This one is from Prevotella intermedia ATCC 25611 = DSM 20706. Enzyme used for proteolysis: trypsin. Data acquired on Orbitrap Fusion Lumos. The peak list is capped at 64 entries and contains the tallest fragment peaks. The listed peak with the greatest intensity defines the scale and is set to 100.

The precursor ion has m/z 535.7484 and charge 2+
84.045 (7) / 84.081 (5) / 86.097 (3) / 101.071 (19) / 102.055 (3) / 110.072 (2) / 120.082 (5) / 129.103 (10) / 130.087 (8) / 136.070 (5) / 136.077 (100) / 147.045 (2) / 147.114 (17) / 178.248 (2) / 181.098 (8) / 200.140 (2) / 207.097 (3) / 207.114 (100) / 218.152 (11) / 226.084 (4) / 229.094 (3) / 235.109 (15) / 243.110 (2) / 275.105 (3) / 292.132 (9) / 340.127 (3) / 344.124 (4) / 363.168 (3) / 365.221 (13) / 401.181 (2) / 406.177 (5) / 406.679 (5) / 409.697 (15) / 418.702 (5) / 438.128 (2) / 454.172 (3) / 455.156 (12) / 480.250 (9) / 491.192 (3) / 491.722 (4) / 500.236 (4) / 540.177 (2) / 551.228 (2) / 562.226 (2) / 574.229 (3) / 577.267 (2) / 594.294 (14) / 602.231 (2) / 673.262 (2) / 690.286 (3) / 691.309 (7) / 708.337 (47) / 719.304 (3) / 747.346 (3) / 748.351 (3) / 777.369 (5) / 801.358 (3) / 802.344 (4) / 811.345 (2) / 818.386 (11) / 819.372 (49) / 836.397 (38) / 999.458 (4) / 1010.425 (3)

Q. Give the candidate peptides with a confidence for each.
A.
1) AYQNNDFAK 0.99

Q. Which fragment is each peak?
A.
147.114  y1
218.152  y2
365.221  y3
480.250  y4
594.294  y5
708.337  y6
836.397  y7
418.702  y7²⁺
999.458  y8
500.236  y8²⁺
235.109  b2
363.168  b3
129.103  y1-H2O
130.087  y1-NH3
200.140  y2-H2O
577.267  y5-NH3
691.309  y6-NH3
818.386  y7-H2O
819.372  y7-NH3
409.697  y7-H2O²⁺
491.722  y8-NH3²⁺
574.229  b5-NH3
207.114  a2
229.094  internal NN
243.110  internal QN
292.132  internal YQ
344.124  internal NND
406.177  internal YQN
491.192  internal NNDF
84.045  imm Q-NH3
84.081  imm K-NH3
101.071  imm Q
120.082  imm F
136.077  imm Y

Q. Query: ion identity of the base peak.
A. The annotation at m/z 136.077 is imm Y, which stands for the immonium ion of tyrosine.

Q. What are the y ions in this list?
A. y1, y2, y3, y4, y5, y6, y7 and y8.

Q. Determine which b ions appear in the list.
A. b2 and b3.

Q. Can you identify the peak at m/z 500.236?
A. The peak at m/z 500.236 is y8²⁺: the last 8 residues (YQNNDFAK), charge 2+.